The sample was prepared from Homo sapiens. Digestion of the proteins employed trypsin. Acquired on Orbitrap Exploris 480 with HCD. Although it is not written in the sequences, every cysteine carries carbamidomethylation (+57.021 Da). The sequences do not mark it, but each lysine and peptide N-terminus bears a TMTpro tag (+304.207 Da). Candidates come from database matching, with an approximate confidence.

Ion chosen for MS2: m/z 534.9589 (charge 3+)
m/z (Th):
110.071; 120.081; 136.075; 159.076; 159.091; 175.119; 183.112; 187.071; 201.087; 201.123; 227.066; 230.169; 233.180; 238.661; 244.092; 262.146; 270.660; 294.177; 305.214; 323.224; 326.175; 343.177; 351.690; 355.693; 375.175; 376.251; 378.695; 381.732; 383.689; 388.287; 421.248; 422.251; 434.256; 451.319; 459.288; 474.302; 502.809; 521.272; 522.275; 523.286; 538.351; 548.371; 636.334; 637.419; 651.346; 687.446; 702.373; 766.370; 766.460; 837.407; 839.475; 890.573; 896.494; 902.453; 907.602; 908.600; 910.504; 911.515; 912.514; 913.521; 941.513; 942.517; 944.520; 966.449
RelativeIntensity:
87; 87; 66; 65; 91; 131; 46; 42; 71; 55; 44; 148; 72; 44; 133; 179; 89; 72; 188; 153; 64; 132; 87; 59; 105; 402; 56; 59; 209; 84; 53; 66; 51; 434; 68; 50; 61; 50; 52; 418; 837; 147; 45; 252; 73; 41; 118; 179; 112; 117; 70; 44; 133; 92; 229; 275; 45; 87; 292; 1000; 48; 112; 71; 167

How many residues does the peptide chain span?
9 residues in total.

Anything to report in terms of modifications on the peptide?
Yes. Reportable: oxidation on M2.

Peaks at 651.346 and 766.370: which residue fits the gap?
Gap 115.024: aspartate (D), residue mass 115.027.

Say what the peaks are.
mz,ion
538.35,y2
451.32,y1
523.29,b2
376.25,b1
637.42,y3
305.21,intact tag
766.37,b4
966.45,b6
702.37,b4-64
837.41,b5
766.46,y4
902.45,b6-64
651.35,b3
459.29,b2-64

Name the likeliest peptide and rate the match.
1. AM(ox)QDAEVSK	99%

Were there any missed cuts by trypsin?
Missed sites: 0.

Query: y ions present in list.
y1, y2, y3 and y4.